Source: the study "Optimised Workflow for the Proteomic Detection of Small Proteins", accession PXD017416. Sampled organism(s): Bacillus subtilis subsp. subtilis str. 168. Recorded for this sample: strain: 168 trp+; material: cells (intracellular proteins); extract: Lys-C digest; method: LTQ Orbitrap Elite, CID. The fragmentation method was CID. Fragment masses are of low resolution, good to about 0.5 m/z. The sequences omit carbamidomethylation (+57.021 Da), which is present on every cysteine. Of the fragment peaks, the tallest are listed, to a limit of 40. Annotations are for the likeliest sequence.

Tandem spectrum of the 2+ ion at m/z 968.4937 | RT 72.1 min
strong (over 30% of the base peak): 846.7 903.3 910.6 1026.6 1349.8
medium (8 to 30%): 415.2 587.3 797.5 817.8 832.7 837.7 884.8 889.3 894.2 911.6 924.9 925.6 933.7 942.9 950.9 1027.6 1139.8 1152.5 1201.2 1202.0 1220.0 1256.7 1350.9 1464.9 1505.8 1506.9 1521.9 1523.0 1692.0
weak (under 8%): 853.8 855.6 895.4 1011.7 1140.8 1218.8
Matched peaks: 925.6 = y7, 1026.6 = y8, 1139.8 = y9, 1349.8 = y11, 1464.9 = y12, 1521.9 = y13, 853.8 = y15²⁺, 415.2 = b4, 587.3 = b6, 797.5 = b8, 910.6 = b9, 1011.7 = b10, 1505.8 = b14, 1692.0 = b15, 846.7 = b15²⁺, 903.3 = b16²⁺, 911.6 = b9 iso1, 1027.6 = y8 iso1, 1350.9 = y11 iso1, 1506.9 = b14 iso1, 1523.0 = y13 iso1
Best match: DDALGDPLITEDHIWLL
Assignment confidence: firm, 99%
Next best: none close
Monoisotopic mass: 1934.9626 Da
Bond coverage: 10 of 16
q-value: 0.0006
Protein match: Phosphoribosylaminoimidazole-succinocarboxamide synthase (purC, P12046)
Residues whose order the peaks leave open: A3-L4, P7-L8, E11-I14